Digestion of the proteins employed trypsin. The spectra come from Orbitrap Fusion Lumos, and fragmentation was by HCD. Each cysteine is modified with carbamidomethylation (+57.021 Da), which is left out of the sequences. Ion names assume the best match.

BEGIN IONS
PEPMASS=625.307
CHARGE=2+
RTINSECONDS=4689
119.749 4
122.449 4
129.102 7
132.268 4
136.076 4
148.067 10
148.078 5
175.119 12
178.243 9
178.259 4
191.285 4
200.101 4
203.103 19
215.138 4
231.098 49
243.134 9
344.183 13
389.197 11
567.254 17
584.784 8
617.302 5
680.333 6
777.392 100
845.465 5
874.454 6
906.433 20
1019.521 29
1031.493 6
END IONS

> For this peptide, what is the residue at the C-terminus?
R, that is, arginine.

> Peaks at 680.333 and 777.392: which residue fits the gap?
It works out to 97.059, which fits proline (P) (residue mass 97.053).

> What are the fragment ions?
{"Imm-Y": 136.076, "y1": 175.119, "a2": 203.103, "internal EL-CO": 215.138, "b2": 231.098, "internal EL": 243.134, "b3": 344.183, "y7(2+)": 389.197, "y5": 567.254, "y6": 680.333, "y7": 777.392, "y8": 906.433, "y9": 1019.521}

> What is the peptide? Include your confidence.
TELEPIGGYDR
Assignment confidence: high, 99%
Other candidates: none close

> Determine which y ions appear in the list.
y1, y5, y6, y7, y8 and y9.